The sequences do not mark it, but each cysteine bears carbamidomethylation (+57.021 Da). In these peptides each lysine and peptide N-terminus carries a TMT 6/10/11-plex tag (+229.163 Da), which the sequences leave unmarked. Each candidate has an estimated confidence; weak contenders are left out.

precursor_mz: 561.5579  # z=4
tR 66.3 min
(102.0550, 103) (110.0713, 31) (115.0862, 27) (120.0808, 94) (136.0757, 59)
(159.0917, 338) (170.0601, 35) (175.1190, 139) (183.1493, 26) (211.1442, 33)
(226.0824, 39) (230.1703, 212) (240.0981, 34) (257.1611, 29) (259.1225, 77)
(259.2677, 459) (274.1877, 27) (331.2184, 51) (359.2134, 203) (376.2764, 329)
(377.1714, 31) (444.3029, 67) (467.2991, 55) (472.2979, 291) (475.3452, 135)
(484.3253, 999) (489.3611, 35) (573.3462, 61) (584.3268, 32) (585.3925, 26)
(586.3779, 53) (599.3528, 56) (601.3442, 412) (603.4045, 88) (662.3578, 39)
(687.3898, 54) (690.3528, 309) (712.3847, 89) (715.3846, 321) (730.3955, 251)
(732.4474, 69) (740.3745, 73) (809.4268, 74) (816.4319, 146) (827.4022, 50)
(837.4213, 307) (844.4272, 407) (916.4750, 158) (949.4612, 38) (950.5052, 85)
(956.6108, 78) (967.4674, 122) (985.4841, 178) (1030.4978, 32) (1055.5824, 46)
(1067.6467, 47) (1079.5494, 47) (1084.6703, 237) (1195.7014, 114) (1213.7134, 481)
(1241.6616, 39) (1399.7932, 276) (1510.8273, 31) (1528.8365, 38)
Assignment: EIENEWEQKDPLVR
Confidence: 99%
Modifications: only the fixed ones | Error: +1.1 ppm | Intensity explained: 64% | Bonds covered: 12 of 13 | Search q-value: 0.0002 | Taxon: Bacillus subtilis | Measured neutral mass: 2242.202 Da
Peaks accounted for: 102.0550 imm E, 159.0917 imm W, 175.1190 y1, 183.1493 int PL-CO, 211.1442 int PL, 230.1703 intact tag, 257.1611 y2-NH3, 274.1877 y2, 331.2184 a1, 359.2134 b1, 444.3029 a2, 467.2991 y4-NH3, 472.2979 b2, 484.3253 y4, 573.3462 a3, 599.3528 y5, 601.3442 b3, 687.3898 a4, 715.3846 b4, 730.3955 int EQKD, 816.4319 a5, 827.4022 b5-NH3, 844.4272 b5, 956.6108 y6, 1030.4978 b6, 1067.6467 y7-NH3, 1084.6703 y7, 1195.7014 y8-H2O, 1213.7134 y8, 1399.7932 y9, 1510.8273 y10-H2O, 1528.8365 y10

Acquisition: Organism(s): Bacillus subtilis PY79. The sample: strain: PY79; material: mature spores; extract: high pH reversed-phase peptide fraction; fraction: 2. The proteins were cleaved with trypsin. The peptides were measured on Orbitrap Fusion.